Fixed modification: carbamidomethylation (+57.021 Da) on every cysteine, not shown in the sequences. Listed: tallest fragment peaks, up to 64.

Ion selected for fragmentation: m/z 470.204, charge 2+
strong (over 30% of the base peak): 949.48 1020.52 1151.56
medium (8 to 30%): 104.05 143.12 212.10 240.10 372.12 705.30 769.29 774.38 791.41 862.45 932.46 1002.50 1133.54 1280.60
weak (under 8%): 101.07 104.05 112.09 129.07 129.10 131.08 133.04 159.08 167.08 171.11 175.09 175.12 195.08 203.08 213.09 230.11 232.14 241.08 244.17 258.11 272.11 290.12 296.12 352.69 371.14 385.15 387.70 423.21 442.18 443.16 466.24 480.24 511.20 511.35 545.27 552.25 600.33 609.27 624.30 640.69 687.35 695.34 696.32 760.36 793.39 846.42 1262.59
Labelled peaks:
  175.12 y(1)
  609.27 y(5)
  769.29 y(6)
  385.15 y(6)++
  171.11 b(2)
  545.27 y(5)-CH4SO
  705.30 y(6)-CH4SO
  143.12 a(2)
  104.05 imm M
  112.09 imm R-NH3
  133.04 imm C(cam)
Assignment: AVCGEM[Oxidation]TR 0.90
Molecular formula: C35H62N12O14S2
Bond coverage: 3 of 7
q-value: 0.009

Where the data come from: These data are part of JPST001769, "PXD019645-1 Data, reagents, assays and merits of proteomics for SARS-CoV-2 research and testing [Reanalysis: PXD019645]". Enzyme: trypsin. Instrument: Orbitrap Fusion Lumos.